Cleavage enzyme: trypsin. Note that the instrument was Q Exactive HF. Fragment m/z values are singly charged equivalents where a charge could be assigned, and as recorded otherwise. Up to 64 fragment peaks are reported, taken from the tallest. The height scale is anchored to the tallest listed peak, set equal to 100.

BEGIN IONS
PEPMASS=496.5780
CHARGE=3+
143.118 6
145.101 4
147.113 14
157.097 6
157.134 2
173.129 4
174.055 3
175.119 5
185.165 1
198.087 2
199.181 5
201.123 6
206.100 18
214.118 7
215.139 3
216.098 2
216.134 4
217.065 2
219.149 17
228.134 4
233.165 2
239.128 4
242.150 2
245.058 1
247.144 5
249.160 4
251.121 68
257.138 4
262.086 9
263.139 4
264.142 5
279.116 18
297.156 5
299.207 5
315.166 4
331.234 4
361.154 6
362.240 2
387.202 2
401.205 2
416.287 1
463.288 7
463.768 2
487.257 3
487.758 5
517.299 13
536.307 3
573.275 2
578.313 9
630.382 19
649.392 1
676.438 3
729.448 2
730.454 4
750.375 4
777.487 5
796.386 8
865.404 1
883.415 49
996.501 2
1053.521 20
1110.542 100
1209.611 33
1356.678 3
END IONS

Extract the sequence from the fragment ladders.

The precursor, m/z 496.5780 with charge state 3+, has neutral mass 1486.712 Da.

y ions: C-terminus first, starting mass water plus a proton (19.018):
y1 147.113: +128.095 = K
y3 362.240: +215.127 = possibly K + S (order not shown)
y4 463.288: +101.048 = T
y5 578.313: +115.025 = D
y ion 796.386: +218.073 = possibly A + M(+15.99), or M + S (order not shown)
y ion 883.415: +87.029 = S
y ion 996.501: +113.086 = L/I
y ion 1053.521: +57.020 = G
y ion 1110.542: +57.021 = G
y ion 1209.611: +99.069 = V
y ion 1356.678: +147.067 = F
From the final y ion to the full peptide (MH+): 131.04 = M

From these steps alone: MFVGGLS<gap 218.073>DT<gap 215.127>K. Leu and Ile weigh the same, so both are written L.

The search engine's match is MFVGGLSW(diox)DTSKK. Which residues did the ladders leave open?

218.073: W(diox), 218.069 by calculation
215.127: SK, 215.127 by calculation
The whole peptide comes to 1486.713 Da, against 1486.712 measured.

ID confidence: highly likely, 90%
Identified fragments: y10 (1110.542), a2 (251.121), y7 (883.415), y11 (1209.611), y9 (1053.521), b2 (279.116), internal-FV-CO (219.149), y1 (147.113), y5 (578.313), y6 (796.386), y4 (463.288), internal-VGG (214.118), internal-LS (201.123), internal-VG (157.097), internal-FV (247.144), internal-LS-CO (173.129), internal-SK (216.134), internal-GGLS (315.166), internal-GGL (228.134), y12 (1356.678), y8 (996.501), y3 (362.240), y7-H2O (865.404)